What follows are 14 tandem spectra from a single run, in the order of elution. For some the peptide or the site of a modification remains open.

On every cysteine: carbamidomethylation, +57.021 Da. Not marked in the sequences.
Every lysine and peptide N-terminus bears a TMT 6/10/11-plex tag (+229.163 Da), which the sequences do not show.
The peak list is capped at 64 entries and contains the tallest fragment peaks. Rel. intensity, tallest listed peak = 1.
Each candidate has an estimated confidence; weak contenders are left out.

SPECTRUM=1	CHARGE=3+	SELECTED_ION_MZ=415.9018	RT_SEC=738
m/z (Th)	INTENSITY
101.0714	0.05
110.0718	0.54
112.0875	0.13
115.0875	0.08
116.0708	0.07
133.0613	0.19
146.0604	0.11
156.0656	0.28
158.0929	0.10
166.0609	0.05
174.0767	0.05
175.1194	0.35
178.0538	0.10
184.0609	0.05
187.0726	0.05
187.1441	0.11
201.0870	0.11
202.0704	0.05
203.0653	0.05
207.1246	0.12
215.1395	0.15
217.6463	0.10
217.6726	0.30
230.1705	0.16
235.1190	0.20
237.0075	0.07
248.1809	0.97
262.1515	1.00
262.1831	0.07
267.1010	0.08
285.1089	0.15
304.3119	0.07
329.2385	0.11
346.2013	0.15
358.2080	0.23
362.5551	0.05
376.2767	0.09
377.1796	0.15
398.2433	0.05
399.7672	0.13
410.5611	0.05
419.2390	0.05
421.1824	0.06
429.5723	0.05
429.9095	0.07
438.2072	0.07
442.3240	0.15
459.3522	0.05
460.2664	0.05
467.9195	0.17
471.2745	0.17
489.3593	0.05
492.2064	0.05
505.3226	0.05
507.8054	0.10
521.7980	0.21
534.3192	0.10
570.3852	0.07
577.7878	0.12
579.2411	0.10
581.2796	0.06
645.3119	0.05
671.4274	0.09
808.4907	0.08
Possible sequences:
  VIQTHPHAN	high, 85%
  something else	very low, 15%
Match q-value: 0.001
Ion assignments: immonium Q = 101.0714; immonium H = 110.0718; y1 = 133.0613; y2-NH3 = 187.0726; cleaved tag = 230.1705; b1 = 329.2385; y4-NH3 = 421.1824; y4 = 438.2072; b2 = 442.3240; b7^2+ = 521.7980; b3 = 570.3852; b4 = 671.4274; b5 = 808.4907

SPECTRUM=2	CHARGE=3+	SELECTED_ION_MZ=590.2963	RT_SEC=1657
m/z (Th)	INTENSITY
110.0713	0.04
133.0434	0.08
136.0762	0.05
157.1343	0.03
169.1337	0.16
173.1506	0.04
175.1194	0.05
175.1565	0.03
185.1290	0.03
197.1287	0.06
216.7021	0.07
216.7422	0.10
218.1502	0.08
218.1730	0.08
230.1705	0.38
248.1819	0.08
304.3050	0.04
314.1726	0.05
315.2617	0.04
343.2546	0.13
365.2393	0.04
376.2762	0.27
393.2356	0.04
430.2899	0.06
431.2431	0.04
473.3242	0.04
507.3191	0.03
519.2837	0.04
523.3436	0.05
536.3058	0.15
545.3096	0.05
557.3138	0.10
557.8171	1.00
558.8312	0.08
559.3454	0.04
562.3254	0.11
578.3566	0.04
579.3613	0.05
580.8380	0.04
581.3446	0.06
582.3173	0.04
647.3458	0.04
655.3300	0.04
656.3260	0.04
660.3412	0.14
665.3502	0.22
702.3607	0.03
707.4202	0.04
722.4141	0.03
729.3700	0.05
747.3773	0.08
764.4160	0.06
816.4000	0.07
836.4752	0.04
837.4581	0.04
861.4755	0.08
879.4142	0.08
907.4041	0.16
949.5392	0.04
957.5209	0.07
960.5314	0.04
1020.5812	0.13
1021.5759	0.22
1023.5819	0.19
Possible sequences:
  LSDDSCPVECK via the M+1 peak	very high, 99%
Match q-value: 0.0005
Ion assignments: immonium C(cam) = 133.0434; cleaved tag = 230.1705; a1 = 315.2617; b1 = 343.2546; y1 = 376.2762; b2 = 430.2899; y5^2+ = 431.2431; y2-NH3 = 519.2837; y2 = 536.3058; b3 = 545.3096; y3-H2O = 647.3458; b4 = 660.3412; y3 = 665.3502; b5-H2O = 729.3700; b5 = 747.3773; y4 = 764.4160; y5 = 861.4755; a6 = 879.4142; b6 = 907.4041

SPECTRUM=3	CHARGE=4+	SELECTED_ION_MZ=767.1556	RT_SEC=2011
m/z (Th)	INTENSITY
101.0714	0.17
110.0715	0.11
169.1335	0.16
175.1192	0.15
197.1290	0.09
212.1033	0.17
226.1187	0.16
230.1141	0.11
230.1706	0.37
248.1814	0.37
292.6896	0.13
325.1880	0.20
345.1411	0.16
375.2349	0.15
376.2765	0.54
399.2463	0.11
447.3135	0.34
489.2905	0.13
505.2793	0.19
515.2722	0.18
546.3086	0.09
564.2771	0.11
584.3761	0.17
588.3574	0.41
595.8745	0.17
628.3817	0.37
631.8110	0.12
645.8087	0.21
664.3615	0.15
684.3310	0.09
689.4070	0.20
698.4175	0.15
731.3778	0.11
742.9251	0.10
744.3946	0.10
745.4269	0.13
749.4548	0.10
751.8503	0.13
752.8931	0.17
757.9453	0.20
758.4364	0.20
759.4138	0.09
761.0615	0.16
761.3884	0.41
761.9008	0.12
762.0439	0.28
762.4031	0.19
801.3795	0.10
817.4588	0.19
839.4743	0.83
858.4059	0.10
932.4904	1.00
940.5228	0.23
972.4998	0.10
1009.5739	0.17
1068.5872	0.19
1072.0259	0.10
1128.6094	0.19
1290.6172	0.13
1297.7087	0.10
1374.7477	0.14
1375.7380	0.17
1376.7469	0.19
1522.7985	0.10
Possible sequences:
  TGTVTQDPVQASQPQTQQTPNPGVSLR via the M+1 peak	very high, 99%
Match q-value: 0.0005
Ion assignments: immonium Q = 101.0714; y1 = 175.1192; cleaved tag = 230.1706; internal PVQ = 325.1880; internal TQD = 345.1411; y3 = 375.2349; b3 = 489.2905; b4 = 588.3574; y6 = 628.3817; internal PQTQQT = 684.3310; b5 = 689.4070; y14-H2O^2+ = 752.8931; y14^2+ = 761.9008; prec-H2O^4+ = 762.4031; b6 = 817.4588; y8 = 839.4743; b7 = 932.4904; y9 = 940.5228; y10 = 1068.5872; b9 = 1128.6094; y14 = 1522.7985

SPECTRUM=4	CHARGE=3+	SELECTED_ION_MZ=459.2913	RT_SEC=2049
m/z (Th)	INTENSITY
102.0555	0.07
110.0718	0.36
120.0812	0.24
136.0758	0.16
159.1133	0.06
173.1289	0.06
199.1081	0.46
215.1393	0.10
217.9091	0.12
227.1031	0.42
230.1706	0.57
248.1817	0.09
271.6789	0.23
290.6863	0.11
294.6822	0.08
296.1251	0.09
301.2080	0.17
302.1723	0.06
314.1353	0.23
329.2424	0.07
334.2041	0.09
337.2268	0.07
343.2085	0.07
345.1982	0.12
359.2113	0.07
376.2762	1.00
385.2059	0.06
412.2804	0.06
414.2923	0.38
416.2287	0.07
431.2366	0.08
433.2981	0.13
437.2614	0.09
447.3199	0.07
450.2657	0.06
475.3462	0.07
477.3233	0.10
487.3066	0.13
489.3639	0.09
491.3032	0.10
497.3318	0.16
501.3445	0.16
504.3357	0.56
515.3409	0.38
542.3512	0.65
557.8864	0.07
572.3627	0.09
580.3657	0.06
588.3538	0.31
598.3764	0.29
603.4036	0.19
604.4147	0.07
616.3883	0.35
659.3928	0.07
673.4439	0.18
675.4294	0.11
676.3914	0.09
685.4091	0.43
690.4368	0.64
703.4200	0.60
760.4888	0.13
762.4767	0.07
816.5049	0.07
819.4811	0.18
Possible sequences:
  AITTSLT[Dehydrated]TK	high, 85%
  AITTSLTT[Dehydrated]K	very low, 5%
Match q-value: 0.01
Ion assignments, taking the likeliest candidate: internal IT = 215.1393; cleaved tag = 230.1706; y3-H2O^2+ = 271.6789; b1 = 301.2080; internal TSL = 302.1723; y4^2+ = 337.2268; y1 = 376.2762; internal TSLT[Dehydrated] = 385.2059; b2 = 414.2923; y2 = 477.3233; b3-H2O = 497.3318; b3 = 515.3409; y3-H2O = 542.3512; b4-H2O = 598.3764; b4 = 616.3883; y4 = 673.4439; a5 = 675.4294; b5-H2O = 685.4091; b5 = 703.4200; b6 = 816.5049

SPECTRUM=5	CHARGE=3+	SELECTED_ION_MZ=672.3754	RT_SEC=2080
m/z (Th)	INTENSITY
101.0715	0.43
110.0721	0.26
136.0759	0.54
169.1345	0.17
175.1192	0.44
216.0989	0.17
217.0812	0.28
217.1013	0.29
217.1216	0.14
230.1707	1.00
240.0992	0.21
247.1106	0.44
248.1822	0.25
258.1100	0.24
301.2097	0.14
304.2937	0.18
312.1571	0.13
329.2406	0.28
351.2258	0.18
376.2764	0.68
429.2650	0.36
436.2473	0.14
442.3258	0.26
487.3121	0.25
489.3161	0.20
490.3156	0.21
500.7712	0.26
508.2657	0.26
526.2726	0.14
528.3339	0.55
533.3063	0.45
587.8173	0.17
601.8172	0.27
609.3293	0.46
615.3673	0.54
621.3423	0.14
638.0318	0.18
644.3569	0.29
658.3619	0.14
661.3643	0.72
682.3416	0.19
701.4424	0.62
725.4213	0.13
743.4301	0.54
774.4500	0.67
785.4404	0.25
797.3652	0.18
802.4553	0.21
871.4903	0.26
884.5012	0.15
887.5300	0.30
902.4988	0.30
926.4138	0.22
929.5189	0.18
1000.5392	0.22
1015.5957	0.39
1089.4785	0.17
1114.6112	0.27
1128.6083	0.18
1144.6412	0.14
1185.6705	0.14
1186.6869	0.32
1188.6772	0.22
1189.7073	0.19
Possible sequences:
  AQVSQQQ[Deamidated]QLLQSTAVR	high, 90%
Ion assignments: immonium Q = 101.0715; y1 = 175.1192; cleaved tag = 230.1707; b1 = 301.2097; b2 = 429.2650; b3 = 528.3339; y5 = 533.3063; b4 = 615.3673; y6 = 661.3643; b5-H2O = 725.4213; b5 = 743.4301; y7 = 774.4500; b6 = 871.4903; y8 = 887.5300; b7 = 1000.5392; y9 = 1015.5957; y10 = 1144.6412

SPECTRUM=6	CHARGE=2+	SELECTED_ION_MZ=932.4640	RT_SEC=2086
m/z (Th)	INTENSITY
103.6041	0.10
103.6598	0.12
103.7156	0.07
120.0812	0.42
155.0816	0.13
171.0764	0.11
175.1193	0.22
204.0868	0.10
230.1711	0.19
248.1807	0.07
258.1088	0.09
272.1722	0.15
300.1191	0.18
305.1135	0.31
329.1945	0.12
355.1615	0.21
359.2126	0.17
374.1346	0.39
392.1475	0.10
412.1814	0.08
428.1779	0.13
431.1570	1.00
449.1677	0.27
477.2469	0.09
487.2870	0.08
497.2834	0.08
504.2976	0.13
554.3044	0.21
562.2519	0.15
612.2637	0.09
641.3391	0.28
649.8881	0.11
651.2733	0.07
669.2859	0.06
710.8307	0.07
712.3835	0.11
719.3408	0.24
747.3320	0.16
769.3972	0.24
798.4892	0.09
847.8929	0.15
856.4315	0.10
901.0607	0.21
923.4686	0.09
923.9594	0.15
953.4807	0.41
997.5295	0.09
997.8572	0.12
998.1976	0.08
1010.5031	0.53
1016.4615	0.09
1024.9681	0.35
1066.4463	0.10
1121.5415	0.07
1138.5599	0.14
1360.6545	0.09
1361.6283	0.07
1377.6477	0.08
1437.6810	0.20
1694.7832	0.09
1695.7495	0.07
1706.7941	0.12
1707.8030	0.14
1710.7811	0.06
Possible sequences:
  EQW[Dioxidation]SNCPTIAQIR	very low, 35%
  something else	moderate, 65%
Ion assignments: y1 = 175.1193; cleaved tag = 230.1711; b1 = 359.2126; y7 = 798.4892; prec-H2O^2+ = 923.4686; prec-NH3^2+ = 923.9594; b6 = 1066.4463; y11-NH3 = 1360.6545; b9 = 1377.6477

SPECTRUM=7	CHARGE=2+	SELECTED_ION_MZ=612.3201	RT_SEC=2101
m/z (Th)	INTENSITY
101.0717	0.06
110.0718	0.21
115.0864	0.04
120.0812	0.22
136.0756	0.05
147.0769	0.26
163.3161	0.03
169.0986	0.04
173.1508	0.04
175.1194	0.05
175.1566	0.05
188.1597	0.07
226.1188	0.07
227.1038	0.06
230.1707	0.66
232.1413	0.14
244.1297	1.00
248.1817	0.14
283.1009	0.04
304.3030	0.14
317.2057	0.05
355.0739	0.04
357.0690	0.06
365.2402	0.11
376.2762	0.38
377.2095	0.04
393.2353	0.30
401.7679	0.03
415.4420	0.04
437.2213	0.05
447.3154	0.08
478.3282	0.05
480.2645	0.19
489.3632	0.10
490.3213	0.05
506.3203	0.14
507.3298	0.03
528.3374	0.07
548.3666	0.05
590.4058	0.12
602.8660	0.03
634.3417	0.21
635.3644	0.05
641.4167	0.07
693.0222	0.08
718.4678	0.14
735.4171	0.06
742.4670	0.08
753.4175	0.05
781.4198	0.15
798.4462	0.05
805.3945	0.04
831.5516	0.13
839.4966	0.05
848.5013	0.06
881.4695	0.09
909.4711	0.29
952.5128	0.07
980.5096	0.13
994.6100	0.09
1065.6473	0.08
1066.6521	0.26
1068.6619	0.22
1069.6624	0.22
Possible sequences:
  SYPGFQAPQ	very high, 99%
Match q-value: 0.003
Ion assignments: immonium Q = 101.0717; immonium F = 120.0812; immonium Y = 136.0756; y1 = 147.0769; y2-H2O = 226.1188; y2-NH3 = 227.1038; cleaved tag = 230.1707; y2 = 244.1297; b1 = 317.2057; b2 = 480.2645; b4 = 634.3417; a5 = 753.4175; b5 = 781.4198; a6 = 881.4695; b6 = 909.4711; a7 = 952.5128; b7 = 980.5096

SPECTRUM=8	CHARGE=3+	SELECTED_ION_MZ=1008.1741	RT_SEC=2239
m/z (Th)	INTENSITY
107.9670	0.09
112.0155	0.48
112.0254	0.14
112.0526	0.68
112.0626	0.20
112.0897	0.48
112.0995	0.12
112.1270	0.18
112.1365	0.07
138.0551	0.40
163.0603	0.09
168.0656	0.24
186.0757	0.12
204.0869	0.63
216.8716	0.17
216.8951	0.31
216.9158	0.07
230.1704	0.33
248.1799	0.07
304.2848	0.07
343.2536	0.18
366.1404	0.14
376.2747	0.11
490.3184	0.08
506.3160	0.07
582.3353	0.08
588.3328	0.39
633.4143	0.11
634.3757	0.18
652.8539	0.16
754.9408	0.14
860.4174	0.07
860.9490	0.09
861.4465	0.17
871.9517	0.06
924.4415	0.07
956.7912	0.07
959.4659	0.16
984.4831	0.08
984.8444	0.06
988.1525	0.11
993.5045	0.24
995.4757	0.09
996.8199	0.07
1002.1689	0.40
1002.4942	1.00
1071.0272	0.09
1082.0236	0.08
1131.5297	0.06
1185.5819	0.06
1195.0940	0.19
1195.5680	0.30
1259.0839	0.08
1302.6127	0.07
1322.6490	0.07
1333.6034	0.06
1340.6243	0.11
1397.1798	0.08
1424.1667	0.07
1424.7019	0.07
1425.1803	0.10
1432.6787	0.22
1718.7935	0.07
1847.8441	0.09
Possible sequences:
  LYQPEYQEVSTEEQREEISGK with a sodium ion in place of a proton (+21.982 Da) (unlocalised)	low, 40%
  something else	low, 60%
Ion assignments: cleaved tag = 230.1704; b1 = 343.2536; y1 = 376.2747; b2 = 506.3160; y8^2+ = 588.3328; y4 = 633.4143; b3 = 634.3757; y9^2+ = 652.8539; y13^2+ = 860.9490; y13^2+ isotope = 861.4465; prec-H2O^3+ = 1002.1689; prec-NH3^3+ = 1002.4942; y16^2+ = 1082.0236; b17^2+ = 1195.5680; y19^2+ = 1259.0839; b8 = 1302.6127; y20^2+ = 1340.6243; b12 = 1718.7935; b13 = 1847.8441

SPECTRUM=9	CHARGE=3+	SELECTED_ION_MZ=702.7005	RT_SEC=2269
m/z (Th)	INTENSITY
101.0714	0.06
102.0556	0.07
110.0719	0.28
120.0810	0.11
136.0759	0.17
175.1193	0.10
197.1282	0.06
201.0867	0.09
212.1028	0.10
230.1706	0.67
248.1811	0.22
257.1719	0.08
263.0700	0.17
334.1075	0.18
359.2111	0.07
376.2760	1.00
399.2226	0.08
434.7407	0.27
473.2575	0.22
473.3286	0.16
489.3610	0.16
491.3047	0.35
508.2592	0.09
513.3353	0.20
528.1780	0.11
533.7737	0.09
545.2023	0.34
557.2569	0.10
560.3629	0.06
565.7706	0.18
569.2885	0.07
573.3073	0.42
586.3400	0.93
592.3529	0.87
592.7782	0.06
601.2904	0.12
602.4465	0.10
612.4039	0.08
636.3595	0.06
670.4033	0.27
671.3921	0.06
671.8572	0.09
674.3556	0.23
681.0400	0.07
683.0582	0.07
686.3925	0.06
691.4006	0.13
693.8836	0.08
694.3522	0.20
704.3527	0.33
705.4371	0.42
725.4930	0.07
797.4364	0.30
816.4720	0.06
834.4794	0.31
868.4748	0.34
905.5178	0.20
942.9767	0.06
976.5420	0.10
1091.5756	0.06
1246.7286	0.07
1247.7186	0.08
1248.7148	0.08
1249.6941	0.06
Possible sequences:
  QDLPNAM[Oxidation]N[Deamidated]AAEITDK	very high, 99%
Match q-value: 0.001
Ion assignments: immonium Q = 101.0714; immonium E = 102.0556; internal AE = 201.0867; internal PN = 212.1028; cleaved tag = 230.1706; internal M[Oxidation]N[Deamidated] = 263.0700; internal AM[Oxidation]N[Deamidated] = 334.1075; y1 = 376.2760; b2 = 473.2575; y2 = 491.3047; internal PNAM[Oxidation]N[Deamidated] = 545.2023; b3 = 586.3400; y3 = 592.3529; y4 = 705.4371; b5 = 797.4364; y5-H2O = 816.4720; y5 = 834.4794; b6 = 868.4748; y6 = 905.5178; y8 = 1091.5756

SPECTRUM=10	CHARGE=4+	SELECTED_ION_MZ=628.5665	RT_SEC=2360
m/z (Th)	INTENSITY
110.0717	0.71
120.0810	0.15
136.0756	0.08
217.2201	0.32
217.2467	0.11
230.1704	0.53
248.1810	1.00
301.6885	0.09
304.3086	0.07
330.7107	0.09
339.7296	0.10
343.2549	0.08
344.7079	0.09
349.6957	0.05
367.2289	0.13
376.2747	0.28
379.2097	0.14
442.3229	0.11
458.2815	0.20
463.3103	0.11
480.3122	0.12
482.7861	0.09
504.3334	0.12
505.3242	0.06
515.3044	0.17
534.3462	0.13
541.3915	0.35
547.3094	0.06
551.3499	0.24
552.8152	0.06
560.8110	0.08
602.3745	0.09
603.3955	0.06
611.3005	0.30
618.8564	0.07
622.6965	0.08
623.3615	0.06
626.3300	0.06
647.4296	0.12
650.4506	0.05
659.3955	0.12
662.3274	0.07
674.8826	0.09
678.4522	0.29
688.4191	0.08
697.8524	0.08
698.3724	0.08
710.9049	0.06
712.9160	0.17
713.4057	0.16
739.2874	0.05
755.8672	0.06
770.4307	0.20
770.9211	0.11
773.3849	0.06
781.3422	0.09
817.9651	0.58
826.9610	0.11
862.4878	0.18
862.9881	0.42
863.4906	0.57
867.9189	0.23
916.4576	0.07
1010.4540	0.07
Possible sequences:
  HLAHFGIDMLHTQGTEN[Deamidated]GFR	moderate, 80%
  something else	very low, 20%
Ion assignments: immonium H = 110.0717; immonium F = 120.0810; cleaved tag = 230.1704; b4^2+ = 344.7079; b1 = 367.2289; y3 = 379.2097; b2 = 480.3122; b3 = 551.3499; b8^2+ = 560.8110; b9^2+ = 626.3300; y7 = 781.3422; y9 = 1010.4540

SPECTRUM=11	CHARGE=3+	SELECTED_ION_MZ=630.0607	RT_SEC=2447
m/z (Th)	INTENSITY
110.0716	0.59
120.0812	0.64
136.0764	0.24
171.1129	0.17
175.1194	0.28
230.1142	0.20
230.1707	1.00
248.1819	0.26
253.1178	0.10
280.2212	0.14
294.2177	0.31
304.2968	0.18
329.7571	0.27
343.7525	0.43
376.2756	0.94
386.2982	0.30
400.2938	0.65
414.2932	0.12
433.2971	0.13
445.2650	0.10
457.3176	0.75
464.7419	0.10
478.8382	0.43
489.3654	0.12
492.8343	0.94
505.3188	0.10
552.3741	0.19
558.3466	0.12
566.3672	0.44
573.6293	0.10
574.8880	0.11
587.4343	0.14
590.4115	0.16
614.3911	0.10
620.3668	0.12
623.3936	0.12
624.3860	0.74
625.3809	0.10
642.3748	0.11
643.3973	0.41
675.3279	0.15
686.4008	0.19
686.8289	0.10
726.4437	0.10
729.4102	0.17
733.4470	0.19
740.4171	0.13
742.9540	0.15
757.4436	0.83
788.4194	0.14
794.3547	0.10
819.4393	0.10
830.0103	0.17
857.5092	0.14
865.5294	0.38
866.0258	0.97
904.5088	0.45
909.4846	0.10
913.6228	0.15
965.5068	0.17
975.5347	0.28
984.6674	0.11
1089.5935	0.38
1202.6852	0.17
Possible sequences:
  KVINAFND[Dehydrated]GLK	high, 85%
  something else	very low, 15%
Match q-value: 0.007
Ion assignments: immonium F = 120.0812; internal GL = 171.1129; cleaved tag = 230.1707; b1^2+ = 294.2177; b2^2+ = 343.7525; y1 = 376.2756; b3^2+ = 400.2938; b4^2+ = 457.3176; y2 = 489.3654; b5^2+ = 492.8343; b6^2+ = 566.3672; b1 = 587.4343; b7-H2O^2+ = 614.3911; b7^2+ = 623.3936; prec-NH3^3+ = 624.3860; y4-H2O = 625.3809; y10-H2O^2+ = 642.3748; y4 = 643.3973; y5-NH3 = 740.4171; y5 = 757.4436; y6 = 904.5088; b4 = 913.6228; y7 = 975.5347; b5 = 984.6674; y8 = 1089.5935; y9 = 1202.6852

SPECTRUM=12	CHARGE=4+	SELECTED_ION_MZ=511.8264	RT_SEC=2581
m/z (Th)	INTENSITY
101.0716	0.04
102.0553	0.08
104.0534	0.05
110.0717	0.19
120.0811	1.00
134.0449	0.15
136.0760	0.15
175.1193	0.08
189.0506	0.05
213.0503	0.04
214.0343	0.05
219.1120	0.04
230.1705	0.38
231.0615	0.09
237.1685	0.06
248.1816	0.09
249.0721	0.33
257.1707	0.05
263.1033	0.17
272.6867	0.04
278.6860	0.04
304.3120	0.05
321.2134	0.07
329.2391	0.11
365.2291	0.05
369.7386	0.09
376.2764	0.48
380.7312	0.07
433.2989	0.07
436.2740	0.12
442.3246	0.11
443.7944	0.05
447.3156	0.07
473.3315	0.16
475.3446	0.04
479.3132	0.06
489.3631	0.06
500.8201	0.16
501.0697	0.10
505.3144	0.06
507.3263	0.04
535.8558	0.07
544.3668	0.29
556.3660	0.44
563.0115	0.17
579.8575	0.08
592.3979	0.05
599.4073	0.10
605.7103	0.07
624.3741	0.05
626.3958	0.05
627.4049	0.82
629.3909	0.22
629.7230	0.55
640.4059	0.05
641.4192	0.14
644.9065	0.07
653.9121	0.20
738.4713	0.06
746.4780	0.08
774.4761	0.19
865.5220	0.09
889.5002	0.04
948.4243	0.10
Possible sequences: unassigned

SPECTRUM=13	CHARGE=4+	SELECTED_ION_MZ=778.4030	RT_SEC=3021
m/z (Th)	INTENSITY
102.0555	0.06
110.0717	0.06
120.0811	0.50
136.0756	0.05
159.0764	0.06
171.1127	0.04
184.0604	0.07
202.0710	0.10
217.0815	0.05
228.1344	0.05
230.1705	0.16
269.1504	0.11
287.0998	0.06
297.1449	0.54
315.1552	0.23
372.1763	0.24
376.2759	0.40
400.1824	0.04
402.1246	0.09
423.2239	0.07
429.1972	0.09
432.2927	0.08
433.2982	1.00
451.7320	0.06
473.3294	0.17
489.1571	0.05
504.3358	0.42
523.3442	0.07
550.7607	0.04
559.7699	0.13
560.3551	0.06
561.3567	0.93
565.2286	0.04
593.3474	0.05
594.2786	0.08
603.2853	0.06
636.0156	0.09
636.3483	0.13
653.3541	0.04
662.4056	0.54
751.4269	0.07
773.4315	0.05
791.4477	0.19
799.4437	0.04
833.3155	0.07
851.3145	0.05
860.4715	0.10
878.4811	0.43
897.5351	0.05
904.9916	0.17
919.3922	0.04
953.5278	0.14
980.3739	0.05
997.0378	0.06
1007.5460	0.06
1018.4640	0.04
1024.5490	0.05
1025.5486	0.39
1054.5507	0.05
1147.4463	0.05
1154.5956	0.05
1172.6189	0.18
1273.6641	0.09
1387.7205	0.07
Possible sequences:
  IYSHDGTDSPPDANDVVVILNNFK and a sodium ion in place of a proton (+21.982 Da), position not fixed by the fragments	low, 40%
  something else	low, 60%
Ion assignments: immonium H = 110.0717; immonium F = 120.0811; immonium Y = 136.0756; cleaved tag = 230.1705; y1 = 376.2759; b5^2+ = 423.2239; b6^2+ = 451.7320; y2 = 523.3442; b8-H2O^2+ = 550.7607; b8^2+ = 559.7699; b3 = 593.3474; b9-H2O^2+ = 594.2786; b9^2+ = 603.2853; y4 = 751.4269; y14^2+ = 904.9916; y15^2+ = 953.5278; y16^2+ = 997.0378; y17^2+ = 1054.5507

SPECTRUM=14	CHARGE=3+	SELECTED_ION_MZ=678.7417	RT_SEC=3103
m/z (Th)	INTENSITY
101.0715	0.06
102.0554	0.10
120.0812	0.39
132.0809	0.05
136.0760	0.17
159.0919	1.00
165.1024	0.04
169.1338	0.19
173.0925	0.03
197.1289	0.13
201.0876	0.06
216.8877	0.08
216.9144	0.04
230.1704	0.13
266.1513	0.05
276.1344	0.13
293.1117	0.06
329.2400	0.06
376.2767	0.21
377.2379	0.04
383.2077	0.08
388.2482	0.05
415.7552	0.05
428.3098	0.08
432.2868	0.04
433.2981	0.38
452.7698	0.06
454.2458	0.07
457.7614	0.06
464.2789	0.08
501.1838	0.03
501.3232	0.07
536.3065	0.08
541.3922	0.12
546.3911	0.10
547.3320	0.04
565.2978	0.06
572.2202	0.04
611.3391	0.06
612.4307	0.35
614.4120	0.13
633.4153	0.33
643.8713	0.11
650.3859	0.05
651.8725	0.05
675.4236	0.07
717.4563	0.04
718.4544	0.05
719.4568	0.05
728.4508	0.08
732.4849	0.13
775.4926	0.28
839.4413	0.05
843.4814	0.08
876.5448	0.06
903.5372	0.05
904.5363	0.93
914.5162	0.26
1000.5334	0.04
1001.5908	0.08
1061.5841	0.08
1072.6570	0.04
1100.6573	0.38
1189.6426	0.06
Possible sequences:
  ASLINN[Deamidated]AFQLVSIGK	high, 95%
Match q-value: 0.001
Ion assignments: immonium Q = 101.0715; immonium F = 120.0812; cleaved tag = 230.1704; y1 = 376.2767; y2 = 433.2981; b3 = 501.3232; b4 = 614.4120; y4 = 633.4153; b5 = 728.4508; y5 = 732.4849; b6 = 843.4814; b7 = 914.5162; b8 = 1061.5841; b9 = 1189.6426

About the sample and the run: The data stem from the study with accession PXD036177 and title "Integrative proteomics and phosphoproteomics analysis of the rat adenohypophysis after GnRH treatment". Source species: Rattus norvegicus. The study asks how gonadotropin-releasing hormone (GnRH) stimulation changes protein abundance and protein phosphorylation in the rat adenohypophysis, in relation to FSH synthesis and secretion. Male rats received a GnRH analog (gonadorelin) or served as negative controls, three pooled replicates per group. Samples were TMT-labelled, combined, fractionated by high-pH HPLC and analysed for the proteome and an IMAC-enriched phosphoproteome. Conditions of this sample: material: adenohypophysis; multiplexed conditions: negative control and GnRH (gonadorelin) treated. Peptides were produced with trypsin as the protease. Run on Q Exactive HF, fragmented with HCD.